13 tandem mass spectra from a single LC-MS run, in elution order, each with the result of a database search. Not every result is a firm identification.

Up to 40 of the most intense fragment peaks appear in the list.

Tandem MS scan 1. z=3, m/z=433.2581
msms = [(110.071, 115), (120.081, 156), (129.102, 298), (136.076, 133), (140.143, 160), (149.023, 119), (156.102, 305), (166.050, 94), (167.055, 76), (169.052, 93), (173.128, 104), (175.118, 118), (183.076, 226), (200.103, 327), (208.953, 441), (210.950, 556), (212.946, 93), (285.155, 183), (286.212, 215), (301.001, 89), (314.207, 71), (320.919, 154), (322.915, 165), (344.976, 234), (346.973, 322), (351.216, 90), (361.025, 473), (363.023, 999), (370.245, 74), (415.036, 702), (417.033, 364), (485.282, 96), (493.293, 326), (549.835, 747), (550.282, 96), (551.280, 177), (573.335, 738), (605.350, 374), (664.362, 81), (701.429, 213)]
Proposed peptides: {"AQLGNIKPTK(lac)R": "85%"}
PTMs: lactylation on K10; Calculated mass: 1296.7514 Da; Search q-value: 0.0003
Interpreted peaks:
175.118  y1
183.076  b2-NH3
200.103  b2
285.155  internal LGN
351.216  y5(2+)
493.293  y8(2+)
549.835  y9(2+)
573.335  y4
605.350  y10-NH3(2+)
701.429  y5

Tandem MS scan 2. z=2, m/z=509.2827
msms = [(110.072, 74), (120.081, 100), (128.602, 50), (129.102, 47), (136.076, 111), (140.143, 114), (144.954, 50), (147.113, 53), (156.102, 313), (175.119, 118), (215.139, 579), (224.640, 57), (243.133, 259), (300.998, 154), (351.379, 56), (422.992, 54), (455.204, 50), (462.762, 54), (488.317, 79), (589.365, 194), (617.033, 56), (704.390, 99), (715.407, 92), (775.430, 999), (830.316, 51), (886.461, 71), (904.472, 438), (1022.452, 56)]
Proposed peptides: {"IEADTK(lac)LR": "90%"}
PTMs: lactylation on K6; Calculated mass: 1016.5502 Da; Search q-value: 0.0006
Interpreted peaks:
175.119  y1
215.139  a2
243.133  b2
488.317  y3
589.365  y4
704.390  y5
775.430  y6
886.461  y7-H2O
904.472  y7

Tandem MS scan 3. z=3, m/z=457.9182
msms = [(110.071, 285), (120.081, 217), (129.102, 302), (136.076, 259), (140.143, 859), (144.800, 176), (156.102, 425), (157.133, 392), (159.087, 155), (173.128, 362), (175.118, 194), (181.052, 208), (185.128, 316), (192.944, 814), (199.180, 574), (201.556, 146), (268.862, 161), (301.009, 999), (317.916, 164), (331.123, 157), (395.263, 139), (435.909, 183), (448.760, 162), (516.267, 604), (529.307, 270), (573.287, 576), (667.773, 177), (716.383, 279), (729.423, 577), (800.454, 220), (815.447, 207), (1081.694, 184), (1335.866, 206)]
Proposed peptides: {"IINDTVK(lac)HFGR": "90%"}
PTMs: lactylation on K7; Calculated mass: 1370.7306 Da; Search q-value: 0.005
Interpreted peaks:
110.071  immonium H
120.081  immonium F
175.118  y1
199.180  a2
331.123  internal NDT
516.267  y4
573.287  y9(2+)
716.383  y5
815.447  y6

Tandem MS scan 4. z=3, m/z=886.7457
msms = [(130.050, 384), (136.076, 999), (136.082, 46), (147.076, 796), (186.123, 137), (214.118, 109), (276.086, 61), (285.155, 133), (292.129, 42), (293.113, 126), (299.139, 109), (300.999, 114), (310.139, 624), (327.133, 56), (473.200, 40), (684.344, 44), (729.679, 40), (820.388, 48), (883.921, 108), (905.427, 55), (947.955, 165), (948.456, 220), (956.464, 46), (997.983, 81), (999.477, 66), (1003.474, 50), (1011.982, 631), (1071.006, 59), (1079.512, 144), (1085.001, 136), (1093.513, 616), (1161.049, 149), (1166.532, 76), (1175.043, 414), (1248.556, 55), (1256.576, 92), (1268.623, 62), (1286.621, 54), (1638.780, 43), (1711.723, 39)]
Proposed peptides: {"NVAVYHK(lac)DSTVSHQQQQQYYY": "35%"}
Interpreted peaks:
136.076  immonium Y
186.123  a2
214.118  b2
285.155  b3
327.133  y2-H2O
684.344  b6
883.921  b15(2+)
947.955  b16(2+)
948.456  b16(2+) iso1
999.477  b8
1003.474  b17-NH3(2+)
1011.982  b17(2+)
1268.623  b11-H2O
1286.621  b11
1638.780  b14

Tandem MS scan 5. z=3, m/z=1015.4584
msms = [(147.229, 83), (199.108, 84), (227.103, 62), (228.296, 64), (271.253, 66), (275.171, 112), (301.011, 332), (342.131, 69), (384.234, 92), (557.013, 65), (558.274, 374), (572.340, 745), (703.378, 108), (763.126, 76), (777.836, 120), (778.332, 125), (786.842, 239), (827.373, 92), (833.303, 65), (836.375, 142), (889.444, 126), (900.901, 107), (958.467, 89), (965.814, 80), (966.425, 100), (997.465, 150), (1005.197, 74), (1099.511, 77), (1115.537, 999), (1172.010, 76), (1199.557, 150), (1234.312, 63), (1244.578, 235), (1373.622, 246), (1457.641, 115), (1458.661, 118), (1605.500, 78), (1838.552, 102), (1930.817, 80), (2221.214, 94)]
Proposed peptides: {"VQRPDGSEQTTEEDVEEPEDAMPK(lac)GAK": "40%"}
Interpreted peaks:
199.108  internal EP-CO
227.103  internal EP
275.171  y3
342.131  internal PED
384.234  b3
558.274  y10(2+)
572.340  y5
703.378  y6
777.836  b14-H2O(2+)
778.332  b14-NH3(2+)
786.842  b14(2+)
827.373  b15-H2O(2+)
836.375  b15(2+)
889.444  y8
900.901  b16(2+)
997.465  b9
1115.537  y10
1199.557  b11
1244.578  y11
1373.622  y12
1457.641  b13

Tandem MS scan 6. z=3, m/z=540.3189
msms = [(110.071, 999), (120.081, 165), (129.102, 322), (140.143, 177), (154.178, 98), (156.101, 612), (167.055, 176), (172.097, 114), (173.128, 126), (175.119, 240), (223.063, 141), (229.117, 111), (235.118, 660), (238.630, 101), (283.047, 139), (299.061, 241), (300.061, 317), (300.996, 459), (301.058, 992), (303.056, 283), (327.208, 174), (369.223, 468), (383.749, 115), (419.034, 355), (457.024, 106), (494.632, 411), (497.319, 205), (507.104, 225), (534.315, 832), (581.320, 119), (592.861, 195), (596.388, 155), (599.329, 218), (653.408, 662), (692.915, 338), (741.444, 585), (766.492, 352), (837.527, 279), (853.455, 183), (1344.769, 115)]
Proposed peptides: {"HPSLFK(lac)AIGVKPPR": "90%"}
PTMs: lactylation on K6; Calculated mass: 1617.9355 Da; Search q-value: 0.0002
Interpreted peaks:
110.071  immonium H
120.081  immonium F
175.119  y1
235.118  b2
327.208  y6(2+)
369.223  y3
383.749  y7(2+)
494.632  y13(3+)
497.319  y4
534.315  p-H2O(3+)
592.861  y10(2+)
596.388  y5
653.408  y6
692.915  y12(2+)
741.444  y13(2+)
766.492  y7
837.527  y8
853.455  b7

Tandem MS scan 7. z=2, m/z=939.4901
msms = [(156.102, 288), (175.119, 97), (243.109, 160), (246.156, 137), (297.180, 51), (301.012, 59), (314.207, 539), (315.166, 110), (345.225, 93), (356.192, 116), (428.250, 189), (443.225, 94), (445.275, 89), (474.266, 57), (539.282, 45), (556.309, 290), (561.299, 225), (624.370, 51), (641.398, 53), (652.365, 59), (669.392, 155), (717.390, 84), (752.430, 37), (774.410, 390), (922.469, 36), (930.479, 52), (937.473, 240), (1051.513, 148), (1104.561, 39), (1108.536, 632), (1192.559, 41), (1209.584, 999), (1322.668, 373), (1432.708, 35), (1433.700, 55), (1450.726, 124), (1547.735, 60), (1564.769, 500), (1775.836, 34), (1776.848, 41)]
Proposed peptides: {"IK(lac)NQLTGNYGGVSEVAR": "90%"}
PTMs: lactylation on K2; Calculated mass: 1876.9643 Da; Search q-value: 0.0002
Interpreted peaks:
175.119  y1
243.109  internal NQ
246.156  y2
297.180  b2-NH3
314.207  b2
315.166  internal K(lac)N
345.225  y3
356.192  internal NQL
428.250  b3
443.225  internal K(lac)NQ
474.266  y4
539.282  b4-NH3
556.309  b4
561.299  y5
641.398  a5
652.365  b5-NH3
669.392  b5
717.390  y7
752.430  b6-H2O
774.410  y8
930.479  p-H2O(2+)
937.473  y9
1051.513  y10
1104.561  b9
1108.536  y11
1192.559  y12-NH3
1209.584  y12
1322.668  y13
1432.708  y14-H2O
1433.700  y14-NH3
1450.726  y14
1547.735  y15-NH3
1564.769  y15

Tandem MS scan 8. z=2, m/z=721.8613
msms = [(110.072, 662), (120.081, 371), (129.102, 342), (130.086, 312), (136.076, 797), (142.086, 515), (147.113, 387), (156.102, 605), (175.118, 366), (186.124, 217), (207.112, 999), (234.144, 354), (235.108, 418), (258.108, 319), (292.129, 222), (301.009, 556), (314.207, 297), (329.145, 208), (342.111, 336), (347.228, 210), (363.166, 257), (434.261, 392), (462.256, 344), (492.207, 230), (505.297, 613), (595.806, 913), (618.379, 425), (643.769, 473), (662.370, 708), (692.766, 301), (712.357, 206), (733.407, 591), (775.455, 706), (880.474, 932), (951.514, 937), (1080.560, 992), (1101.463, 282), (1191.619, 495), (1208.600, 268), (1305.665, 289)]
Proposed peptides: {"AYQEAFDIAK(lac)SK": "90%"}
PTMs: lactylation on K10; Calculated mass: 1441.7089 Da; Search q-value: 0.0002
Interpreted peaks:
120.081  immonium F
129.102  y1-H2O
130.086  y1-NH3
136.076  immonium Y
147.113  y1
207.112  a2
234.144  y2
235.108  b2
258.108  internal QE
292.129  internal YQ
329.145  internal QEA
363.166  b3
434.261  y3
492.207  b4
505.297  y4
595.806  y10-H2O(2+)
618.379  y5
733.407  y6
880.474  y7
951.514  y8
1080.560  y9

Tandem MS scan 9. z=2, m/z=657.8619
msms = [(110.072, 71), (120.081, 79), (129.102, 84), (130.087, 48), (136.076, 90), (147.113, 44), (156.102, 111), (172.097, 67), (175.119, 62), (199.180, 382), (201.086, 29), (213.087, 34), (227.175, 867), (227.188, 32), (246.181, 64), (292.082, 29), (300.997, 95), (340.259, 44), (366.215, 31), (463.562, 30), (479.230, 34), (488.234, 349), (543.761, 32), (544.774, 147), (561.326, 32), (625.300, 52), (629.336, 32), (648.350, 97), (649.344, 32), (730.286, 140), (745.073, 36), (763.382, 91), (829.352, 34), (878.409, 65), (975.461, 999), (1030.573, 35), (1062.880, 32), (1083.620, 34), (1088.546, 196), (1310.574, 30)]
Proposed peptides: {"ILLPDDSK(lac)DVK": "90%"}
PTMs: lactylation on K8; Calculated mass: 1313.7078 Da; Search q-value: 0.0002
Interpreted peaks:
129.102  y1-H2O
130.087  y1-NH3
147.113  y1
199.180  a2
213.087  internal PD
227.175  b2
246.181  y2
340.259  b3
479.230  y8-H2O(2+)
488.234  y8(2+)
544.774  y9(2+)
561.326  y4
648.350  y5
649.344  p-NH3(2+)
730.286  internal PDDSK(lac)D
763.382  y6
878.409  y7
975.461  y8
1088.546  y9

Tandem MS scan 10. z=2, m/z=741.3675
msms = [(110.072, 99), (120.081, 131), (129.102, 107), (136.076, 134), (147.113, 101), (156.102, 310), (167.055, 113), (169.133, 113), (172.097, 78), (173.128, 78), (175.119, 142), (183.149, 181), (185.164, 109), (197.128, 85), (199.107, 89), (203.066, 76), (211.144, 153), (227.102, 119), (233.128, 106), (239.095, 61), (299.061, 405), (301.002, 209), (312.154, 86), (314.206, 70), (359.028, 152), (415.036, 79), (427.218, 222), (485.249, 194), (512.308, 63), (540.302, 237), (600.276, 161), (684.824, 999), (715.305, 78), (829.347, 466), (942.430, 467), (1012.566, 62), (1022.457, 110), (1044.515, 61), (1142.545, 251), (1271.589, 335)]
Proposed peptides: {"LPEK(lac)INDDYFR": "90%"}
PTMs: lactylation on K4; Calculated mass: 1480.7198 Da; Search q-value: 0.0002
Interpreted peaks:
120.081  immonium F
136.076  immonium Y
175.119  y1
183.149  a2
199.107  internal PE-CO
211.144  b2
227.102  internal PE
314.206  internal K(lac)I
427.218  internal PEK(lac)
485.249  y3
512.308  a4
540.302  b4
600.276  y4
684.824  y10(2+)
715.305  y5
829.347  y6
942.430  y7
1142.545  y8
1271.589  y9

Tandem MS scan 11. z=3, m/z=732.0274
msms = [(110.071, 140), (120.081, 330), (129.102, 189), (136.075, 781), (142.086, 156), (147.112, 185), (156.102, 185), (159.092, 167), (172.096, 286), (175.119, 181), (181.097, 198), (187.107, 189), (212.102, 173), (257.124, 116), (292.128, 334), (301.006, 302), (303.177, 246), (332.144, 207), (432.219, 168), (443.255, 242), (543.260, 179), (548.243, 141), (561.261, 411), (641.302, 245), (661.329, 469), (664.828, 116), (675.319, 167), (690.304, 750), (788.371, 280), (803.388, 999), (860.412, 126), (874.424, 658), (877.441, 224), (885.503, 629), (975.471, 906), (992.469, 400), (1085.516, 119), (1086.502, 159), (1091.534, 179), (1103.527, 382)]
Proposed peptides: {"YQQQLK(hib)DVQTALEEEQR with an M+2 precursor": "40%", "YQQQ(deam)LK(hib)DVQTALEEEQR with an M+1 precursor": "25%", "YQQ(deam)QLK(hib)DVQTALEEEQR with an M+1 precursor": "20%"}
The 1 Da shift has two readings: isotope or deamidation.
Interpreted peaks, assuming the first:
136.075  immonium Y
175.119  y1
257.124  internal QQ
292.128  b2
303.177  y2
432.219  y3
548.243  b4
561.261  y4
661.329  b5
690.304  y5
803.388  y6
874.424  y7
975.471  y8
1085.516  y9-H2O
1086.502  y9-NH3
1103.527  y9

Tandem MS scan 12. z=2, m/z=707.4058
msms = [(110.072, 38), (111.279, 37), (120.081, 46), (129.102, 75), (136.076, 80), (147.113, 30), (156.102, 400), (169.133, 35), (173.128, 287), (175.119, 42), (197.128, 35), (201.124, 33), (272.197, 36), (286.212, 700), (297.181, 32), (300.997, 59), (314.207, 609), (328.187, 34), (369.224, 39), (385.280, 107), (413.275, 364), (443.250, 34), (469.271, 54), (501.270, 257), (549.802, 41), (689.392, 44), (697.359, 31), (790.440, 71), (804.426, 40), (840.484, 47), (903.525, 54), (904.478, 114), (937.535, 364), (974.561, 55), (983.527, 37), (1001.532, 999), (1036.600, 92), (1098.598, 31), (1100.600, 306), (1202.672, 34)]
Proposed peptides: {"K(lac)IVPPILM(ox)ETGK": "40%"}
Interpreted peaks:
129.102  y1-H2O
147.113  y1
169.133  internal VP-CO
173.128  a1
197.128  internal VP
286.212  a2
297.181  b2-NH3
314.207  b2
385.280  a3
413.275  b3
469.271  y9-CH4SO(2+)
501.270  y9(2+)
697.359  internal PPILM(ox)E
840.484  y8-CH4SO
904.478  y8
937.535  y9-CH4SO
983.527  y9-H2O
1001.532  y9
1036.600  y10-CH4SO
1100.600  y10

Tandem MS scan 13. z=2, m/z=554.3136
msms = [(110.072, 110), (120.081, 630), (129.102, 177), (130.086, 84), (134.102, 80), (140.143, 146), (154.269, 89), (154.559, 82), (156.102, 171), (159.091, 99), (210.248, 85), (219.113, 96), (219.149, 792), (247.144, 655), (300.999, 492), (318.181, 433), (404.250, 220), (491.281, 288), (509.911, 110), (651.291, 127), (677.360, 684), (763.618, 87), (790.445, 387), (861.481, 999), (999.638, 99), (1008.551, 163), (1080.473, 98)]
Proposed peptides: {"VFALWSK(lac)GK": "90%"}
PTMs: lactylation on K7; Calculated mass: 1106.6124 Da; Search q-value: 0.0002
Interpreted peaks:
120.081  immonium F
129.102  y1-H2O
130.086  y1-NH3
159.091  immonium W
219.113  internal FA
219.149  a2
247.144  b2
318.181  b3
404.250  y3
491.281  y4
677.360  y5
790.445  y6
861.481  y7
1008.551  y8

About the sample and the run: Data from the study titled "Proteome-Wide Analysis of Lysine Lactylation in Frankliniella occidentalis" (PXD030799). Organism: Frankliniella sp. BIOUG14947-G11. Recorded for this sample: material: whole insect; extract: anti-lactyllysine immunoaffinity enrichment. The enzyme used for digestion was trypsin. Note that the data were acquired on Q Exactive HF with HCD fragmentation.